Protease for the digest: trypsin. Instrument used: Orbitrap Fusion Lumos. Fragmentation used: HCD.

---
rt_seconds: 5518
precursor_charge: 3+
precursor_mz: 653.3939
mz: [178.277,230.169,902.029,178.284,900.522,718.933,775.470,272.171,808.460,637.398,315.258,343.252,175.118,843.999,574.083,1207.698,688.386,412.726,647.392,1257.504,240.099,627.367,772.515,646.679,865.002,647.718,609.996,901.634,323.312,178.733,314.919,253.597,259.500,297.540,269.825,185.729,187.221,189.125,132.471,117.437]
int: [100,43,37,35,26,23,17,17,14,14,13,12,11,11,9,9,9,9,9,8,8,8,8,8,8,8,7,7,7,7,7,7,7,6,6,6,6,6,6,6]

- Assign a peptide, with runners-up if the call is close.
  (+229.16)-ISMLEK(+229.16)IYIHPR
Probability: 99%

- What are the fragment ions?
  175.118 -> y1+ +R, 272.171 -> y2+ +P, 808.460 -> y11++, 343.252 -> b1+ +(+229.16)-I, 637.398 -> b7++, 718.933 -> b8++ +Y, 775.470 -> b9++ +I, 843.999 -> b10++ +H, 315.258 -> a1+, 647.392 -> prec-H2O+++, 647.718 -> prec-NH3+++, 230.169 -> cleaved tag

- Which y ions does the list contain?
  y1, y2 and y11.